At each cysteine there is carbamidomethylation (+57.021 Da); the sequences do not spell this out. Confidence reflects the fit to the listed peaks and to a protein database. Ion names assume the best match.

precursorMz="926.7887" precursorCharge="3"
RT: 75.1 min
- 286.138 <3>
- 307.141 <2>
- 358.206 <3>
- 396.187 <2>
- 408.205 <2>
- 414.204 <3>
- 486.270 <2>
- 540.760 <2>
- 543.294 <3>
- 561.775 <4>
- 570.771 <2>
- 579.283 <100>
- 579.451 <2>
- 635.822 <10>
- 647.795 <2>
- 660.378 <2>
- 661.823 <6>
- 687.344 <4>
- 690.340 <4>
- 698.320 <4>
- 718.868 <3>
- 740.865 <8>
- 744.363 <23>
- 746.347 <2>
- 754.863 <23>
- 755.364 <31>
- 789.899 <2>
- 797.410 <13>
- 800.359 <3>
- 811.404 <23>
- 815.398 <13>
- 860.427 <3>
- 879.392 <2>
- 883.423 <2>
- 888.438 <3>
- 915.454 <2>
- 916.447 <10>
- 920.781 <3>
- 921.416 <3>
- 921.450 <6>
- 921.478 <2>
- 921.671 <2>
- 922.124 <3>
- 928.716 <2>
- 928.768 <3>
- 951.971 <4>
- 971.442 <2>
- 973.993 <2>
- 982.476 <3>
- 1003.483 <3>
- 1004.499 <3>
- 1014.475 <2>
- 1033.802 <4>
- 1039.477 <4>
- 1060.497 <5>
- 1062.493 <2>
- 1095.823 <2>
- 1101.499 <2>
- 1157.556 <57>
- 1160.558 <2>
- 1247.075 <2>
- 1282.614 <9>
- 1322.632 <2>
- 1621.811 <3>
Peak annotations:
  358.21 y3
  486.27 y4
  543.29 y5
  687.34 y7
  744.36 y8
  815.40 y9
  408.21 y9(2+)
  916.45 y10
  1003.48 y11
  1060.50 y12
  1157.56 y13
  579.28 y13(2+)
  635.82 y14(2+)
  1282.61 y24(2+)
  1322.63 b11
  661.82 b11(2+)
  754.86 b12(2+)
  1621.81 b13
  811.40 b13(2+)
  888.44 b15(2+)
  982.48 b17(2+)
  570.77 y13-NH3(2+)
  746.35 b12-NH3(2+)
  920.78 prec-H2O(3+)
  755.36 b12(2+) isotope
Peptide call: LTWNEELLHGEWIPGSTAGGSGQPNK, confident
PTMs: none; Molecular formula: C123H184N34O40; Precursor mass error: +1.2 ppm; Cleavages seen: 13 of 25

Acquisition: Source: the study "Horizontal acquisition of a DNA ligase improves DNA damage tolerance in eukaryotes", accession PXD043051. The material is from Adineta vaga. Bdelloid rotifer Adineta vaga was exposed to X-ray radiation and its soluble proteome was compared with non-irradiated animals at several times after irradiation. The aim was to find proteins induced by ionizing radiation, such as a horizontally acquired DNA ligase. Sample details: material: whole animal soluble protein extract. The peptides result from digestion with trypsin. The spectra were recorded on timsTOF Pro.